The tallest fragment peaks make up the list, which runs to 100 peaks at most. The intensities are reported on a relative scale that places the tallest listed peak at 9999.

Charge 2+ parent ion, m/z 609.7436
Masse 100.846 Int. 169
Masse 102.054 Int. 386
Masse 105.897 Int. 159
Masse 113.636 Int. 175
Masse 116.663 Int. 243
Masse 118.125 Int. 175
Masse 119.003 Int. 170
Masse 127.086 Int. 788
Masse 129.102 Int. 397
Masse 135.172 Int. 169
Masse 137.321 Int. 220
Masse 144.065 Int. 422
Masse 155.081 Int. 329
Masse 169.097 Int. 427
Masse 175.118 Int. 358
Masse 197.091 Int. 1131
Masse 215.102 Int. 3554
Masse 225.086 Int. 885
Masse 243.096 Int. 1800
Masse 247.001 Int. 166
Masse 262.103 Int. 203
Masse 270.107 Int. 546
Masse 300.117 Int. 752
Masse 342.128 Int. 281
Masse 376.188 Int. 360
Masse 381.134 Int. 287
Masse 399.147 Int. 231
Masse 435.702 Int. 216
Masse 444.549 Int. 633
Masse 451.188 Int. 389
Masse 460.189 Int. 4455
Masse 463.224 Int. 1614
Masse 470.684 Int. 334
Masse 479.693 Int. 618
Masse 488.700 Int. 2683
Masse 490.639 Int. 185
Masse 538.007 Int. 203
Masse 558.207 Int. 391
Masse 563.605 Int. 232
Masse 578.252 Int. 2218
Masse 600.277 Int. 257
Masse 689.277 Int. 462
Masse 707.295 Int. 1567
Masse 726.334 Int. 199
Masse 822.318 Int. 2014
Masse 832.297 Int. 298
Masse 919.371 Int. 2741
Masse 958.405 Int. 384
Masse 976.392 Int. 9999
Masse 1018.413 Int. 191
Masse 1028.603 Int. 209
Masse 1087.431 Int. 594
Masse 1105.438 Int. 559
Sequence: (ac)-AEGPDEDSSNR (0.99)
Elemental formula: C46H71N15O24
Share of listed intensity explained: 83%
Bonds covered: 9 of 10
Organism: Homo sapiens
Precursor neutral mass: 1217.473 Da
Peak identities: 976.392 y9+ | 460.189 y8++ | 215.102 a2+ | 919.371 y8+ | 488.700 y9++ | 578.252 y5+ | 822.318 y7+ | 243.096 b2+ | 463.224 y4+ | 707.295 y6+ | 225.086 b2-H2O+ | 127.086 int GP-CO | 300.117 b3+ | 479.693 y9-H2O++ | 1087.431 y10-H2O+ | 1105.438 y10+ | 270.107 int GPD | 689.277 y6-H2O+ | 451.188 y8-H2O++ | 102.054 Imm-E | 376.188 y3+ | 175.118 y1+ | 155.081 int GP | 342.128 int PDE | 399.147 int EGPD

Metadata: Sample source (organism): Homo sapiens. Precursors were fragmented using HCD.